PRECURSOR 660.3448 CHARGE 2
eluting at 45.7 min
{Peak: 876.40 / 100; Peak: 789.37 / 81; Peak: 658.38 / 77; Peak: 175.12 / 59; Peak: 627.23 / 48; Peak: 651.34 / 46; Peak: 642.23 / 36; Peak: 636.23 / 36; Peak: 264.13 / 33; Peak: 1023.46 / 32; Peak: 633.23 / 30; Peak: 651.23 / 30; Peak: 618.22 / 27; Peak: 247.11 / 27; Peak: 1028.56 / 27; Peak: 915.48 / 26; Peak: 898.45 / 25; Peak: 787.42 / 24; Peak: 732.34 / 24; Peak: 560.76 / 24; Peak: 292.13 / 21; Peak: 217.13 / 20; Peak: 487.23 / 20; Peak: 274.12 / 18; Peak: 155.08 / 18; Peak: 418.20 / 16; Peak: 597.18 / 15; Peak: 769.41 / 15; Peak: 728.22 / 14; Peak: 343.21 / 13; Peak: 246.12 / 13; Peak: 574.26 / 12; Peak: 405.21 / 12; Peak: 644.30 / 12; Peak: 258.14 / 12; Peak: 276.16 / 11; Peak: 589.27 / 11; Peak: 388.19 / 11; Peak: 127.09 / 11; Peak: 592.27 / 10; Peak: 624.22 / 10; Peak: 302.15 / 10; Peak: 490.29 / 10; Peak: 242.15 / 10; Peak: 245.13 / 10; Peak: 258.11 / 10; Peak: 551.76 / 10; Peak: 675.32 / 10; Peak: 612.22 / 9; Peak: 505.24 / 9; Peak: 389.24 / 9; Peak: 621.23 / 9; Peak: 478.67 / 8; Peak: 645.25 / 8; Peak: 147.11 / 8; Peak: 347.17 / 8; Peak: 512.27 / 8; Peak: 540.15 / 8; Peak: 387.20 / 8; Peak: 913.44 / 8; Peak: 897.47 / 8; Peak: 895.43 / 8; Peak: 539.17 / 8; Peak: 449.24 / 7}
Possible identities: {"QYIQEPATIEK": 0.99}
Modifications: none
Precursor mass error: -1.4 ppm
Explained intensity: 33%
Bonds covered: 8 of 10
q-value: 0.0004
Measured neutral mass: 1318.675 Da
Fragment matches:
147.11	y(1)
276.16	y(2)
389.24	y(3)
490.29	y(4)
658.38	y(6)
787.42	y(7)
915.48	y(8)
1028.56	y(9)
292.13	b(2)
405.21	b(3)
258.14	y(2)-H2O
769.41	y(7)-H2O
897.47	y(8)-H2O
898.45	y(8)-NH3
449.24	y(8)-H2O++
274.12	b(2)-H2O
387.20	b(3)-H2O
388.19	b(3)-NH3
644.30	b(5)-H2O
913.44	b(8)-H2O
264.13	a(2)
651.34	precursor-H2O++
512.27	internal-PATIE

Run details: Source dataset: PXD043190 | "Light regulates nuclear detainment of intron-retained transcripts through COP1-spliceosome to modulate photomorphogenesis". The biological source of the sample is Arabidopsis thaliana. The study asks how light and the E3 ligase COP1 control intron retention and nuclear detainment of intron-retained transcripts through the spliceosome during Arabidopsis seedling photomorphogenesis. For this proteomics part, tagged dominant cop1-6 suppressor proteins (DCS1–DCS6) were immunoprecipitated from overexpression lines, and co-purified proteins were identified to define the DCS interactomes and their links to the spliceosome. Sample details: genotype: DCS2 overexpression (YFP tag); treatment: immunoprecipitation bait DCS2 (YFP tag). The sample was digested using trypsin. Instrument = Orbitrap Fusion; fragmentation = HCD.